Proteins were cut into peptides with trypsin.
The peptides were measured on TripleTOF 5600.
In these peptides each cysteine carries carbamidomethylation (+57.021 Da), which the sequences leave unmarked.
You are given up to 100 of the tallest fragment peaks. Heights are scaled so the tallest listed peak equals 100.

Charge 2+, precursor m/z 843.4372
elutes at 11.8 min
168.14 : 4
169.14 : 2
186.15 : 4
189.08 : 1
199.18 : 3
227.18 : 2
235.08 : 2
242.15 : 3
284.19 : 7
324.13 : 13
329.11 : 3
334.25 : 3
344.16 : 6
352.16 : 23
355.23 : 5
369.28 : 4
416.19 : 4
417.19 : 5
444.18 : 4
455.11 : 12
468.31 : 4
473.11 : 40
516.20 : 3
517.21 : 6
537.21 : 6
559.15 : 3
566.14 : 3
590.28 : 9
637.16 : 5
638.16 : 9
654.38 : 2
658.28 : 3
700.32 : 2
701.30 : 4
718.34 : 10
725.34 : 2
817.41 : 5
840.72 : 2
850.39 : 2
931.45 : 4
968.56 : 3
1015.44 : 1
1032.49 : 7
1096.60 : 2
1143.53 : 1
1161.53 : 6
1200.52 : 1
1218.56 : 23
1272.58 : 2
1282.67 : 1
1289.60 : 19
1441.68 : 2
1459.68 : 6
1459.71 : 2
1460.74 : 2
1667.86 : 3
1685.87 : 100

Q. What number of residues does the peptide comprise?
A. Residues: 16.

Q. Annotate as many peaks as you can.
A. 590.28 y5, 718.34 y6 +Q, 817.41 y7 +V, 931.45 y8 +N, 1032.49 y9 +T, 1161.53 y10 +E, 1218.56 y11 +G, 1289.60 y12 +A, 1459.71 y14 +GL, 227.18 b2 +LI, 284.19 b3 +G, 468.31 b5 +LA, 654.38 b7 +GE, 968.56 b10 +TNV, 1096.60 b11 +Q, 1282.67 b13 +GE, 700.32 y6-H2O, 701.30 y6-NH3, 1143.53 y10-H2O, 1272.58 y12-NH3, 1441.68 y14-H2O, 199.18 a2, 1685.87 precursor, 242.15 int GLA, 444.18 int QGEE

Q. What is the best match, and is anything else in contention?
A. LIGLAGETNVQGEEQK
Assignment confidence: confident, 99%

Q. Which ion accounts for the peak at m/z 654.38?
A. The ion observed at m/z 654.38 is b7. It represents the first 7 residues (LIGLAGE), charge 1+.

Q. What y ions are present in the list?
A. y5, y6, y7, y8, y9, y10, y11, y12 and y14.